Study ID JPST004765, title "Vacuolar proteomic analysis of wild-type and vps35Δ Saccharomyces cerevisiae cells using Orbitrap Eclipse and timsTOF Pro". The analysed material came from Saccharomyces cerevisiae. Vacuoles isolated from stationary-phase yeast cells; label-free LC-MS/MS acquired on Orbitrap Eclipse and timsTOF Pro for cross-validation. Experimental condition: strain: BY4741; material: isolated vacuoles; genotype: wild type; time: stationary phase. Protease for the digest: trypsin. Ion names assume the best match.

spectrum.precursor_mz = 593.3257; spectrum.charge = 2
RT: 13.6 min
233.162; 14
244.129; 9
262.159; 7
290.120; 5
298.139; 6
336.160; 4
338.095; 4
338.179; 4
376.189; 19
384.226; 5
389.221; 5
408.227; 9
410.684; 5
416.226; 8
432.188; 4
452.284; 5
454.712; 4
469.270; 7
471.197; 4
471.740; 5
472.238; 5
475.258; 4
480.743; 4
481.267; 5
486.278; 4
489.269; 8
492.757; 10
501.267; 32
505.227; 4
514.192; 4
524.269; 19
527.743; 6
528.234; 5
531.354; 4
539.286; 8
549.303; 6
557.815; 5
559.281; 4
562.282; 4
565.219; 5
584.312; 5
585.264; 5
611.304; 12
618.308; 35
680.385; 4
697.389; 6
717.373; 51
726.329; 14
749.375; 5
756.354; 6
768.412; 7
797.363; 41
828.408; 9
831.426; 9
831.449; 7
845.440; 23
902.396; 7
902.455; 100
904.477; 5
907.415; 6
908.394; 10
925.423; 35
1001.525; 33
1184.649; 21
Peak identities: y3 +NDK = 376.189 | y4 +I = 489.269 | y5 +E = 618.308 | y6 +V = 717.373 | y7 +Q = 845.440 | y8 +G = 902.455 | y9 +V = 1001.525 | y9++ = 501.267 | y10++ +L = 557.815 | b5 = 469.270 | b7 +VE = 697.389 | y2-H2O = 244.129 | y4-NH3 = 472.238 | y7-NH3 = 828.408 | y9-NH3++ = 492.757 | y10-NH3++ = 549.303 | precursor-H2O++ = 584.312 | internal-VGQV = 384.226
Possible sequences:
#1 ALVGQVEINDK [very high]
Modifications: none
Theoretical neutral mass: 1184.6401 Da
Mass error: -2.7 ppm
Share of listed intensity explained: 50%
Taxon: Saccharomyces cerevisiae
Observed mass: 1184.637 Da